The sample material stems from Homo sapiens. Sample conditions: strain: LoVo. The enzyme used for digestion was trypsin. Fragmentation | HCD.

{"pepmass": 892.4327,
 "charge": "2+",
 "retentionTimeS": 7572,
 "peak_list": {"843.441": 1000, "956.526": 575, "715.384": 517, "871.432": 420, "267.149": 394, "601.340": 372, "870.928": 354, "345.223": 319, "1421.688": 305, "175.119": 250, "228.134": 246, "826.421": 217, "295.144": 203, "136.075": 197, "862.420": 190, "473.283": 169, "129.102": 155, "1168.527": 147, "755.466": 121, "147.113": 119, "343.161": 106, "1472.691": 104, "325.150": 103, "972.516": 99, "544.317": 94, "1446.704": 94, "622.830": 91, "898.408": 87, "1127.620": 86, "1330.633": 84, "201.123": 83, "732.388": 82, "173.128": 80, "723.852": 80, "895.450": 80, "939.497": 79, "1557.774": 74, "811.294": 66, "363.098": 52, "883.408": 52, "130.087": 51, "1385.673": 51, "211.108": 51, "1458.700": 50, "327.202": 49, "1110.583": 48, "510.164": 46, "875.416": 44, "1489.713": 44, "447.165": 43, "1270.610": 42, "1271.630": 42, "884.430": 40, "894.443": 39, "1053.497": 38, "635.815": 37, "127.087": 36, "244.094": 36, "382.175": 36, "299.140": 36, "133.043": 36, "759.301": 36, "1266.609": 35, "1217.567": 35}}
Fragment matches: 843.441 -> y8, 956.526 -> y9, 715.384 -> y7, 267.149 -> a2, 601.340 -> y6, 345.223 -> y3, 175.119 -> y1, 826.421 -> y8-NH3, 295.144 -> b2, 473.283 -> y4, 1472.691 -> y13-NH3, 544.317 -> y5, 1127.620 -> y10, 939.497 -> y9-NH3, 363.098 -> int SDC(+57.02), 510.164 -> int FSDC(+57.02), 1489.713 -> y13, 447.165 -> int DC(+57.02)K(+43.01), 635.815 -> y11-NH3++, 382.175 -> b3, 133.043 -> immonium C(cam)
Likeliest peptide: FFSDC(+57.02)K(+43.01)IQNGAQGIR [95%] or (+43.01)-FFSDC(+57.02)KIQNGAQGIR [5%]
The site of the modification is ambiguous.
PTMs: carbamidomethylation on C5 and carbamylation on K6 | Molecular formula: C76H118N24O24S | Monoisotopic mass: 1782.8472 Da | Protein match: Heterogeneous nuclear ribonucleoprotein H (HNRNPH1, P31943) | Location: 30-44 | Taxon: Homo sapiens | Measured neutral mass: 1782.851 Da | Residues whose order the peaks leave open: D4-C5, G13-I14